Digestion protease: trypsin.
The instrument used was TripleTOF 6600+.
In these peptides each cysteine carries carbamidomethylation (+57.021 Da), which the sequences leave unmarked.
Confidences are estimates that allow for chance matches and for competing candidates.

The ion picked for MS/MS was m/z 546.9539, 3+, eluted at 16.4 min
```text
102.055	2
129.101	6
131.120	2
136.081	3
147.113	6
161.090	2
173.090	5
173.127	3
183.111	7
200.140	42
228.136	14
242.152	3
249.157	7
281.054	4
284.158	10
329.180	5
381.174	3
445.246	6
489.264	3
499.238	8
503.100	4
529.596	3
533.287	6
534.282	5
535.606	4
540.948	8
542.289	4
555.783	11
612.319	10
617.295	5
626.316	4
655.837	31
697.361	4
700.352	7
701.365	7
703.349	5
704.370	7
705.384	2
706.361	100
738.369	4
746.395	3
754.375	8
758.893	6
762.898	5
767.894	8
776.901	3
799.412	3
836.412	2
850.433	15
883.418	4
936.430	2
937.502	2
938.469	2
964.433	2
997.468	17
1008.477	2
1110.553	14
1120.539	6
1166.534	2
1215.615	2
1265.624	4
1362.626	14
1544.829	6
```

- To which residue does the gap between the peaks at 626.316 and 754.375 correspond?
  The gap comes to 128.059. The residue that fits is glutamine (Q), residue mass 128.059.

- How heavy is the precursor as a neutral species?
  It is 1637.840 Da, since (m/z − 1.00728) × 3 gives that value.

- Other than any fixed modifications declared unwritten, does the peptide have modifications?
  No, none.

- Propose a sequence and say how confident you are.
  NLTSIINEQHENVK
Probability correct: 0.99

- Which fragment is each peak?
  y1+ = 147.113, y4+ = 489.264, y5+ = 626.316, y6+ = 754.375, y7+ = 883.418, y8+ = 997.468, y8++ = 499.238, y9+ = 1110.553, y9++ = 555.783, y10++ = 612.319, y11++ = 655.837, y12++ = 706.361, y13++ = 762.898, b2+ = 228.136, b3+ = 329.180, y1-H2O+ = 129.101, y12-H2O++ = 697.361, b13-NH3++ = 738.369, a2+ = 200.140, p-H2O+++ = 540.948, E immonium = 102.055

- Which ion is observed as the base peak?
  That's y12++ at m/z 706.361, in other words the last 12 residues (TSIINEQHENVK), charge 2+.

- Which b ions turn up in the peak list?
  b2 and b3.

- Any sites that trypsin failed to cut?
  None.